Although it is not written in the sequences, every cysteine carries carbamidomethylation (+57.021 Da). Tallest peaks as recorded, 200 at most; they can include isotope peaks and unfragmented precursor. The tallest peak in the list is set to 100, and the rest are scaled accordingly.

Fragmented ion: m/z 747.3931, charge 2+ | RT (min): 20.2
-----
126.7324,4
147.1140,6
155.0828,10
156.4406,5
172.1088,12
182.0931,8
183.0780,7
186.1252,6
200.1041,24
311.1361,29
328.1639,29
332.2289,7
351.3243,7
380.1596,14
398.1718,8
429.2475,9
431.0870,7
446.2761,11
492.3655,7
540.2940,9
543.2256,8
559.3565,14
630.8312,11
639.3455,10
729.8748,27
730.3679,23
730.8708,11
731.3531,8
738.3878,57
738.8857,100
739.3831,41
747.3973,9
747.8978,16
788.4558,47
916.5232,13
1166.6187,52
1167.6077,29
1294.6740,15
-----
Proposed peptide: QAQSYQTQLNGKK (confidence 99%)
Modified residues: none | Calculated monoisotopic mass: 1492.7634 Da | Intensity explained: 71% | Bonds covered: 9 of 12
Ions assigned: 147.1140 is y1 +K, 332.2289 is y3 +GK, 446.2761 is y4 +N, 559.3565 is y5 +L, 788.4558 is y7 +TQ, 916.5232 is y8 +Q, 540.2940 is y9(2+) +Y, 1166.6187 is y10 +S, 1294.6740 is y11 +Q, 200.1041 is b2 +QA, 328.1639 is b3 +Q, 429.2475 is y4-17, 182.0931 is b2-18, 183.0780 is b2-17, 311.1361 is b3-17, 398.1718 is b4-17, 172.1088 is a2, 738.3878 is precursor-18(2+), 738.8857 is precursor-17(2+), 186.1252 is int GK, 739.3831 is precursor-17(2+) 13C

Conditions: Species: Homo sapiens. The proteins were cleaved with trypsin. The method of fragmentation was HCD.